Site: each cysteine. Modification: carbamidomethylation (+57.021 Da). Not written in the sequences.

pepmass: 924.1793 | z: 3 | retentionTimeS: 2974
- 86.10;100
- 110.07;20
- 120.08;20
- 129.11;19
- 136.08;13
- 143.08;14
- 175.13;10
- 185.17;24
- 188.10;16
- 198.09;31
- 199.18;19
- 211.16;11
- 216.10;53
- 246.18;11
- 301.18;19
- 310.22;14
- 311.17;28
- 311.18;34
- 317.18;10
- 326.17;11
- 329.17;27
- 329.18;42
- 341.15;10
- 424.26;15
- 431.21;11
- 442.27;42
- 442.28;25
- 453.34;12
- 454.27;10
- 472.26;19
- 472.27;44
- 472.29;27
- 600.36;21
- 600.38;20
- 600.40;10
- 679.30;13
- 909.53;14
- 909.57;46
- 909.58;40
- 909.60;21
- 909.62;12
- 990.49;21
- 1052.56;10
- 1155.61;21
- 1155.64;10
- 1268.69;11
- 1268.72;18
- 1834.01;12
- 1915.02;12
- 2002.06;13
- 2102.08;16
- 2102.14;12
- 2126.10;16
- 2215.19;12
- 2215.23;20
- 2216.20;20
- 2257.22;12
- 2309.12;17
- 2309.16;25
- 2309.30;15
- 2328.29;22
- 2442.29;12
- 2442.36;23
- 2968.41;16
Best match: NTILILTSNLGSQFLMDPLVKPEVK, confident
PTMs: none; Formula: C126H212N30O37S; Theoretical neutral mass: 2769.5350 Da; Precursor error: -6.8 ppm; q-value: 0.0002; Observed mass: 2769.516 Da; Order not shown by the fragments: N1-T2, L6-T7, N9-F14, M16-D17, P18-V20, P22-E23, V24-K25
Peak assignments: immonium L/I at 86.10, b2 at 216.10, y4 at 472.27, b4 at 442.27, b3 at 329.18, y8 at 909.58, b2-H2O at 198.09, b3-H2O at 311.17, y22 at 2442.36, y20 at 2216.20, y5 at 600.38, a3 at 301.18, y11 at 1268.72, a2 at 188.10, b4-H2O at 424.26, y18 at 2002.06, int(ILIL) at 453.34, y17 at 1915.02, int(DPL) at 326.17, y2 at 246.18, y10 at 1155.64, y4-H2O at 454.27

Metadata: The sample analysed here came from Streptomyces globisporus. Sample conditions: material: mycelium; setting: rhizosphere isolate of wild medicinal plants; medium: ISP-4 broth; time: 3 days growth; extract: intracellular proteins, tryptic digest. Peptides were generated by digestion with trypsin. MS instrument: TripleTOF 5600.